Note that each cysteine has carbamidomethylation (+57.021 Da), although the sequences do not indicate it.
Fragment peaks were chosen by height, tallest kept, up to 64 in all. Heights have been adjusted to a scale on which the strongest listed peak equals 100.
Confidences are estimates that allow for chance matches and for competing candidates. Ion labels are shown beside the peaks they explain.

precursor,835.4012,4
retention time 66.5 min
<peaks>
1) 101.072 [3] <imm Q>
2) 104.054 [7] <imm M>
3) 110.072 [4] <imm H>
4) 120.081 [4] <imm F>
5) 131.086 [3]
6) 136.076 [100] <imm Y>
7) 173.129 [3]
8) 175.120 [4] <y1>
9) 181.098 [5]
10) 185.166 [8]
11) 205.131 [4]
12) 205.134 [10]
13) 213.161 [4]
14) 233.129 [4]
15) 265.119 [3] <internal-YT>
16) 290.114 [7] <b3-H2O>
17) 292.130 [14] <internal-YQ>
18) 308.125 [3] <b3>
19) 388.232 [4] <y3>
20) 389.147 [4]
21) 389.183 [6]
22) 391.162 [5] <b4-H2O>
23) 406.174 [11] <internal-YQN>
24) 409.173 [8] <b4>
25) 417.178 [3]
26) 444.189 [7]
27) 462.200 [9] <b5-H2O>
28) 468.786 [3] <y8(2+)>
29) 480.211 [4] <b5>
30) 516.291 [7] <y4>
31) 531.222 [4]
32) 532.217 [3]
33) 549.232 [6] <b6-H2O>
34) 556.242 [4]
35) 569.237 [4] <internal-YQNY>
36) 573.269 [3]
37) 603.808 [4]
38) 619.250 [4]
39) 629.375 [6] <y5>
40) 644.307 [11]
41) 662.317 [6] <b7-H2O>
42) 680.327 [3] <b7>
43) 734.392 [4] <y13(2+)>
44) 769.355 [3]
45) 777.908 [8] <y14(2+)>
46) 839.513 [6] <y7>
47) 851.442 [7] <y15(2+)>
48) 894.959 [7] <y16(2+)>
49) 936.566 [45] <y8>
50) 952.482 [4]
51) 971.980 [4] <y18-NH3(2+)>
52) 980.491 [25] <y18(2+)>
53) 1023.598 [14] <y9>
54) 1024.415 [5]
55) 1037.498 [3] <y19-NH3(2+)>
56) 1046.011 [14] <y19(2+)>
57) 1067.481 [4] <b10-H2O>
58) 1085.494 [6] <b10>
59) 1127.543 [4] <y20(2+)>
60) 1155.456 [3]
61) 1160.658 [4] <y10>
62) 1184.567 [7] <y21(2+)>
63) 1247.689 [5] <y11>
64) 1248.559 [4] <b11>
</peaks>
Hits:
1. GSYTASIYQNYMGNSFSGYSHSPPLLQVNR | 99%
Modified residues: none
Monoisotopic mass: 3337.5462 Da
Mass error: +8.8 ppm
Backbone bonds with an ion: 21 of 29
Source protein: Nuclear factor interleukin-3-regulated protein (NFIL3, Q16649)
Residues: 237-266

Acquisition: The sample is from Homo sapiens. Experimental condition: strain: U2OS; material: cells; method: Q Exactive HF; fraction: F4. Proteins were subjected to digestion with trypsin. Dissociation method: HCD.